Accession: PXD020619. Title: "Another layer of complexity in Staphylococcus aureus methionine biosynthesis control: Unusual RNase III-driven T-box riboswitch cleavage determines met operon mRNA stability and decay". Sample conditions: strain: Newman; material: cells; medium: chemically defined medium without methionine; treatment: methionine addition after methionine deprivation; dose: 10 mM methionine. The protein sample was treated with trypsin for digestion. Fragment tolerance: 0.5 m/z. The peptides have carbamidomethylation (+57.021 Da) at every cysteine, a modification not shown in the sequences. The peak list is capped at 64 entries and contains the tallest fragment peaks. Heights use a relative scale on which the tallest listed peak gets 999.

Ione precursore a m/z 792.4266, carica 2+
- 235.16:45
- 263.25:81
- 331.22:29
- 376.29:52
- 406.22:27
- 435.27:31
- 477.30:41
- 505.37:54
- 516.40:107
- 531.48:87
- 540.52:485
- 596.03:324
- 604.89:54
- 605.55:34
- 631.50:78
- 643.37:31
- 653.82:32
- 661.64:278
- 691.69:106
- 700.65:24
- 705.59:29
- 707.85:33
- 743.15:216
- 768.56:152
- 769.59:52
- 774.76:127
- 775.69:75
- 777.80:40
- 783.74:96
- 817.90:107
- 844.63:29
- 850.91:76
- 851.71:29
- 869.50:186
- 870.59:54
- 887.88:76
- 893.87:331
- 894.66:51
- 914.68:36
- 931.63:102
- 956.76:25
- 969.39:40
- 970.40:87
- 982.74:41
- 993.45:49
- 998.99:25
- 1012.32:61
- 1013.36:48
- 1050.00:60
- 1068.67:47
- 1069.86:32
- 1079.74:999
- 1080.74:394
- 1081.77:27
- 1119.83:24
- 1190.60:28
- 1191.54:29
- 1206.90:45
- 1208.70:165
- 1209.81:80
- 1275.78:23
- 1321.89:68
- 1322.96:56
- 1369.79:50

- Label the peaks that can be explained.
    516.40 y4
  631.50 y5
  768.56 y6
  869.50 y7
  982.74 y8
  1079.74 y9
  540.52 y9^2
  1208.70 y10
  604.89 y10^2
  1321.89 y11
  661.64 y11^2
  743.15 y12^2
  263.25 b2
  376.29 b3
  505.37 b4
  1068.67 b9
  531.48 y9-H2O^2
  596.03 y10-H2O^2
  691.69 b12-H2O^2
  235.16 a2
  783.74 precursor-H2O^2
  769.59 y6 13C
  870.59 y7 13C
  1069.86 b9 13C
  1080.74 y9 13C
  1209.81 y10 13C
  1322.96 y11 13C

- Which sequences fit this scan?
  - VYIEPLTHDFIAR(+10.01) | 0.99